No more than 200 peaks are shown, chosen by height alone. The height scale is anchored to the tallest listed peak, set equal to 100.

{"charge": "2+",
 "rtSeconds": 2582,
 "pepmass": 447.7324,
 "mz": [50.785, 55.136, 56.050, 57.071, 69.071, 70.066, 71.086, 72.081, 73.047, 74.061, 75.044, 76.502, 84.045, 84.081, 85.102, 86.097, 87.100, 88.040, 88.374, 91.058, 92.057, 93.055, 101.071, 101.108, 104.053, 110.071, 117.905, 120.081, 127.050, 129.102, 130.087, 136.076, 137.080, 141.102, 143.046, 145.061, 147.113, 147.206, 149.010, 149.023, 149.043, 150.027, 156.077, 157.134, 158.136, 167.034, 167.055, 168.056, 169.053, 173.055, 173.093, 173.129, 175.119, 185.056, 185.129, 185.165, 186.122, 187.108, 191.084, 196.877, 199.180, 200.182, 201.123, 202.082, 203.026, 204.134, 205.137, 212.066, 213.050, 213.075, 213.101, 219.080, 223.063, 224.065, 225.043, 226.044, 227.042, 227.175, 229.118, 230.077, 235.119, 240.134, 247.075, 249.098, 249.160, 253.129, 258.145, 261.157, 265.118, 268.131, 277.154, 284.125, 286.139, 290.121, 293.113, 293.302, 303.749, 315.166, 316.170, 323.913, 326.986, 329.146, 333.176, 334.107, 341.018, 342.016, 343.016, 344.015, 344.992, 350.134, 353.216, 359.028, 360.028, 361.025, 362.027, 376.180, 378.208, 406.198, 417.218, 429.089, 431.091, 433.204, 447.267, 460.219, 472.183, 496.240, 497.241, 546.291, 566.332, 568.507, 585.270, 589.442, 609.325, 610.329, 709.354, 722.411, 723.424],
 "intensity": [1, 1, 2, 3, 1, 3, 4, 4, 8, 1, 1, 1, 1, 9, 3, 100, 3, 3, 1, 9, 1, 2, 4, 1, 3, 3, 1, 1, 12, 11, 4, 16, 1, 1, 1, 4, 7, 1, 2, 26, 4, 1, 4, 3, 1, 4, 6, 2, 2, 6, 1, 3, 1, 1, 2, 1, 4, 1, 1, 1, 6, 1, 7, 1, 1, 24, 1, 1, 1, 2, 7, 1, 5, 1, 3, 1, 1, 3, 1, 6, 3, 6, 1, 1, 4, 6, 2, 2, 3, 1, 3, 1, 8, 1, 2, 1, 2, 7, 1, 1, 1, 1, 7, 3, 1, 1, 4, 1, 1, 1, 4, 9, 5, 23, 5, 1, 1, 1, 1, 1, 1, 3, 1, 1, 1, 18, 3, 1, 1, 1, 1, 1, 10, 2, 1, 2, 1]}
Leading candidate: GDLLYEGK
Match confidence: 99%
Modified residues: none | Monoisotopic mass: 893.4494 Da | Precursor error: +0.9 ppm | Share of listed intensity explained: 52% | Backbone bonds with an ion: 6 of 7 | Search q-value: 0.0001 | Organism: Fructobacillus tropaeoli | Measured neutral mass: 893.450 Da | Order not shown by the fragments: G1-D2
Annotation: 147.113: y1, 204.134: y2, 333.176: y3, 496.240: y4, 609.325: y5, 722.411: y6, 173.055: b2, 286.139: b3, 129.102: y1-18, 130.087: y1-17, 186.122: y2-18, 187.108: y2-17, 315.166: y3-18, 268.131: b3-18, 145.061: a2, 258.145: a3, 199.180: int(LL-28), 201.123: int(DL-28), 227.175: int(LL), 229.118: int(DL), 249.160: int(LY-28), 265.118: int(YE-28), 277.154: int(LY), 293.113: int(YE), 350.134: int(YEG), 406.198: int(LYE), 84.045: Imm-E-18, 84.081: Imm-K-17, 86.097: Imm-L/I, 88.040: Imm-D, 101.108: Imm-K, 136.076: Imm-Y, 87.100: Imm-L/I 13C, 137.080: Imm-Y 13C, 200.182: int(LL-28) 13C, 205.137: y2 13C, 316.170: y3-18 13C, 497.241: y4 13C, 610.329: y5 13C

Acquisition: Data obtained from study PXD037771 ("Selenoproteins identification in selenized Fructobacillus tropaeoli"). The sample comes from Fructobacillus tropaeoli. Recorded for this sample: strain: CRL 2034; material: cell-free extract; medium: MRSf; time: 24 h growth; extract: size-exclusion chromatography selenium peak fraction, trypsin digest. Proteolytic enzyme: trypsin. Fragmentation was carried out by HCD, with Q Exactive HF as the instrument.